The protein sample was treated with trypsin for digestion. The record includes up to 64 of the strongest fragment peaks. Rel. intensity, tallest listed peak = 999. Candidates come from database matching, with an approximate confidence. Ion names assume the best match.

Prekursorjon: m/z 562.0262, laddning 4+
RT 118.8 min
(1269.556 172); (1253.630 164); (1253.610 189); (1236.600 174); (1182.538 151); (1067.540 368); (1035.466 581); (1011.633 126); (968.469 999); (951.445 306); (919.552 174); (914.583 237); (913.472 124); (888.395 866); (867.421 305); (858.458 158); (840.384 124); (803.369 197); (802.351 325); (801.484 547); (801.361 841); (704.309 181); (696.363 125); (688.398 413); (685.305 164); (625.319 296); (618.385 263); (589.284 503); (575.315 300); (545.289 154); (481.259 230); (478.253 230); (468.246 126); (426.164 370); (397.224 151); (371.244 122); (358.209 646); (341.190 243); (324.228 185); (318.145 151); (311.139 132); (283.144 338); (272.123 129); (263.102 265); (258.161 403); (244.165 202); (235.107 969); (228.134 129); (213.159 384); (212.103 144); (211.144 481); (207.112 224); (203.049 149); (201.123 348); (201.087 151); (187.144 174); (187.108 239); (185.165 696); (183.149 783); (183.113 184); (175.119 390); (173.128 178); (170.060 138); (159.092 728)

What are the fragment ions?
[(341.190, "y3"), (478.253, "y4"), (625.319, "y5"), (867.421, "y7"), (968.469, "y8"), (1067.540, "y9"), (1253.610, "y10"), (311.139, "b2"), (426.164, "b3"), (951.445, "y8-NH3"), (1236.600, "y10-NH3"), (283.144, "a2"), (228.134, "VGA internal"), (272.123, "DVG internal"), (397.224, "PIW internal"), (159.092, "W immonium")]

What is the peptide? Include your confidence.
{"FYDVGAEPIWVTNQFHGHK": 0.99}
Probably mixed in: IPIIIGTLER/2 at m/z 562.86, with y1 175.119, b2 211.144, b3 324.228, y5 575.315, y6 688.398, y7 801.484